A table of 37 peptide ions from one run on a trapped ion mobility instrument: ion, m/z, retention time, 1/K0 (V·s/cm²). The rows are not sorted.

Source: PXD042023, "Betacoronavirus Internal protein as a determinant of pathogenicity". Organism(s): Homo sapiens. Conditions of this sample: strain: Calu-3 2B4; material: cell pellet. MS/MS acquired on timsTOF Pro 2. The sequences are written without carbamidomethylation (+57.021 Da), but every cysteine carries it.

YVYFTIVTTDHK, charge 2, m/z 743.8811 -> 1/K0 1.056, RT 36.0 min
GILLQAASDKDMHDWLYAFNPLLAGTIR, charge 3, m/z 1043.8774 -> 1/K0 1.131, RT 54.3 min
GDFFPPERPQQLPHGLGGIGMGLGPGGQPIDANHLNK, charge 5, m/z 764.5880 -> 1/K0 1.050, RT 42.6 min
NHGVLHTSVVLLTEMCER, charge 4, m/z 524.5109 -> 1/K0 0.847, RT 37.3 min
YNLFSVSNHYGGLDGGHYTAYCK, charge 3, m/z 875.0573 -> 1/K0 1.034, RT 37.1 min
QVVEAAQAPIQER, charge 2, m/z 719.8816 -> 1/K0 0.973, RT 23.2 min
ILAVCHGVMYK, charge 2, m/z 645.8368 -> 1/K0 0.953, RT 24.5 min
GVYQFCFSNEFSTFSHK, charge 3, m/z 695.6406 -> 1/K0 0.922, RT 42.9 min
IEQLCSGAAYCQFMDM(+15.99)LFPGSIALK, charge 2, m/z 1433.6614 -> 1/K0 1.398, RT 54.4 min
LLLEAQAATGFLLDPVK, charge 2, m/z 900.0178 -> 1/K0 1.147, RT 51.5 min
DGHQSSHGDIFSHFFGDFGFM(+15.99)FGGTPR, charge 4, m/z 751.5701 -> 1/K0 0.968, RT 50.3 min
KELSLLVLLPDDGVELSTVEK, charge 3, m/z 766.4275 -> 1/K0 0.938, RT 50.6 min
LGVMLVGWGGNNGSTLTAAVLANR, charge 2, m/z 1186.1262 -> 1/K0 1.279, RT 51.3 min
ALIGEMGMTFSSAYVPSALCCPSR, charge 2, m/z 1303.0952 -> 1/K0 1.324, RT 49.8 min
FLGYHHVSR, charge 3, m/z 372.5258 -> 1/K0 0.718, RT 12.0 min
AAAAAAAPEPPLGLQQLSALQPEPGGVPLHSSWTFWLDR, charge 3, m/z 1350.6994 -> 1/K0 1.251, RT 54.0 min
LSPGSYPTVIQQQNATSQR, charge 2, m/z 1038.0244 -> 1/K0 1.161, RT 30.7 min
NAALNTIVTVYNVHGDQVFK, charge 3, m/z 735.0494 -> 1/K0 0.944, RT 42.4 min
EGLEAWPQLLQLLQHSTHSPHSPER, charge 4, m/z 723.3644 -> 1/K0 0.936, RT 47.0 min
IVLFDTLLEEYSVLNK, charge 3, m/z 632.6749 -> 1/K0 0.884, RT 55.9 min
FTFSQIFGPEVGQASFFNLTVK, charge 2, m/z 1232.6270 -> 1/K0 1.325, RT 56.0 min
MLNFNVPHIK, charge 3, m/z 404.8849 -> 1/K0 0.741, RT 35.9 min
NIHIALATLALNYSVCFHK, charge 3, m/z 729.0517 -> 1/K0 0.985, RT 45.7 min
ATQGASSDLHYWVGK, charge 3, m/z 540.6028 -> 1/K0 0.849, RT 27.7 min
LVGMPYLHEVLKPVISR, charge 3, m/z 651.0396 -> 1/K0 0.930, RT 42.9 min
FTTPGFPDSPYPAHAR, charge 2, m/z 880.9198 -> 1/K0 1.075, RT 33.9 min
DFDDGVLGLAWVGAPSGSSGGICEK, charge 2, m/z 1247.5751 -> 1/K0 1.296, RT 52.3 min
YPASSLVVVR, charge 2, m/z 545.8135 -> 1/K0 0.863, RT 30.8 min
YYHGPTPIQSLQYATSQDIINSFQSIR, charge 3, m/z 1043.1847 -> 1/K0 1.072, RT 50.8 min
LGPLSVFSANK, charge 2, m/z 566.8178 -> 1/K0 0.877, RT 39.4 min
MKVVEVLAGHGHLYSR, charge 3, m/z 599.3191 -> 1/K0 0.860, RT 26.9 min
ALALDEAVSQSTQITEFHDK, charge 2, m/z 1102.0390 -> 1/K0 1.250, RT 39.9 min
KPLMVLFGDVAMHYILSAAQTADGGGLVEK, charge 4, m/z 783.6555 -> 1/K0 0.950, RT 56.7 min
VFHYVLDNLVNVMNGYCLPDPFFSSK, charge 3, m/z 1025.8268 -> 1/K0 1.062, RT 55.5 min
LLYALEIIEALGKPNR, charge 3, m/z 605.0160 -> 1/K0 0.902, RT 53.1 min
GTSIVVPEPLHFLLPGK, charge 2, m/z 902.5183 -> 1/K0 1.152, RT 49.6 min
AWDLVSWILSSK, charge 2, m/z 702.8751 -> 1/K0 0.999, RT 56.1 min